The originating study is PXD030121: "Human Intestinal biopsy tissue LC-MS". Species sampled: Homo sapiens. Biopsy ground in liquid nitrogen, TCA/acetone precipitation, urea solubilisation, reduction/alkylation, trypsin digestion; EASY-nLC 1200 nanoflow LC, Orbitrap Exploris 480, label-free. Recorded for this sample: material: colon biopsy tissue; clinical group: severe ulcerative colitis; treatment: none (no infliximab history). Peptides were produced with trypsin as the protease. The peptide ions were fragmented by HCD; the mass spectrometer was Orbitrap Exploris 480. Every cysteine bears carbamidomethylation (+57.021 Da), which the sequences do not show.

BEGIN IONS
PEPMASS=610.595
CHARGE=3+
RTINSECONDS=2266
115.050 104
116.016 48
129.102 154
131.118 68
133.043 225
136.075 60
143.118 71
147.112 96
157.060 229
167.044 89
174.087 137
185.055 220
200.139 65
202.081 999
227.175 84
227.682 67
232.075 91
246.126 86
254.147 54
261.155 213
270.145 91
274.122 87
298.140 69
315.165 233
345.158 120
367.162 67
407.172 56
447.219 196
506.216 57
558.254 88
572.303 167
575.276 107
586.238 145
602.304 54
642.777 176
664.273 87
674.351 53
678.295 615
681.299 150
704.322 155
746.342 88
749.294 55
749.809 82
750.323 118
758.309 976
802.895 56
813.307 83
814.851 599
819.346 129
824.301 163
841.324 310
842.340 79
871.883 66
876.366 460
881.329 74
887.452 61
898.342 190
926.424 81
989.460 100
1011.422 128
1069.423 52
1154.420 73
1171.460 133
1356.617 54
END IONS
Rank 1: SNLCALCIGDEQGENK and a sodium ion in place of a proton (+21.982 Da), position not fixed by the fragments - 0.90
From protein: Lactotransferrin (LTF, P02788)
Position in protein: 520-535
What each peak is: 202.08 -> b2, 758.31 -> y13²⁺, 678.30 -> y12²⁺, 814.85 -> y14²⁺, 841.32 -> y7, 315.17 -> b3, 133.04 -> imm(C(cam)), 185.06 -> b2-NH3, 261.16 -> y2, 447.22 -> y4, 898.34 -> y8, 642.78 -> y11²⁺, 824.30 -> y7-NH3, 704.32 -> y6, 129.10 -> y1-H2O, 586.24 -> y10²⁺, 174.09 -> a2, 1171.46 -> y10, 819.35 -> b7, 1011.42 -> y9, 345.16 -> internal-LCA, 575.28 -> y5, 989.46 -> b9, 147.11 -> y1, 232.08 -> internal-CA, 558.25 -> y5-NH3, 274.12 -> internal-LC, 246.13 -> internal-LC-CO, 881.33 -> y8-NH3, 298.14 -> b3-NH3, 506.22 -> y9²⁺